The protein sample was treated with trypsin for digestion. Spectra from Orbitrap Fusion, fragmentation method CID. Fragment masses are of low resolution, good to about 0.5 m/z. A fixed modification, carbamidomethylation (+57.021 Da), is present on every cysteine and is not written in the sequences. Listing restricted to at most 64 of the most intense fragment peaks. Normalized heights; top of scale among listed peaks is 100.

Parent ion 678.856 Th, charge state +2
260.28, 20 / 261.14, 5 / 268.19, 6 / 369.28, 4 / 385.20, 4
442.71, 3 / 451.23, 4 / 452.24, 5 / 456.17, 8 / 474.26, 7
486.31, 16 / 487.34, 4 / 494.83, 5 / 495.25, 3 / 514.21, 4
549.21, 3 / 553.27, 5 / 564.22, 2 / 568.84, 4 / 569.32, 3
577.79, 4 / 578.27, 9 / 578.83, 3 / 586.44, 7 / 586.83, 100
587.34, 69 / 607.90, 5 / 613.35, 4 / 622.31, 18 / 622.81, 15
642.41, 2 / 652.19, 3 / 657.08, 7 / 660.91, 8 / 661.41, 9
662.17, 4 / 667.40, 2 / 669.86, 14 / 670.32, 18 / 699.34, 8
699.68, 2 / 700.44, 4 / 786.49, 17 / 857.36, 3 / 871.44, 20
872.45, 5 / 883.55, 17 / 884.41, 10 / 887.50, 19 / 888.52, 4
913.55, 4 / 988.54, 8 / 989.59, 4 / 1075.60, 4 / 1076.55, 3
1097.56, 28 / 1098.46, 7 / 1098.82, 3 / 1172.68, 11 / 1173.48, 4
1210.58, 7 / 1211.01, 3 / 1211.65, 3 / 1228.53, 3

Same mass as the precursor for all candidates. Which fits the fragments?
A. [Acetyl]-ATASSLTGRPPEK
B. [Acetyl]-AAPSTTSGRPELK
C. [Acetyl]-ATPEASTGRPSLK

Candidate B: [Acetyl]-AAPSTTSGRPELK.

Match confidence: near certain
Marked peaks:
* 260.28 = y2
* 369.28 = b4
* 452.24 = b5-H2O
* 486.31 = y4
* 487.34 = y4 isotope
* 494.83 = y9++
* 553.27 = b6-H2O
* 586.83 = y11++
* 622.31 = y12++
* 642.41 = y5
* 669.86 = p-H2O++
* 699.34 = y6
* 786.49 = y7
* 871.44 = b9
* 872.45 = b9 isotope
* 887.50 = y8
* 888.52 = y8 isotope
* 988.54 = y9
* 989.59 = y9 isotope
* 1075.60 = y10
* 1076.55 = y10 isotope
* 1097.56 = b11
* 1098.46 = b11 isotope
* 1172.68 = y11
* 1173.48 = y11 isotope
* 1210.58 = b12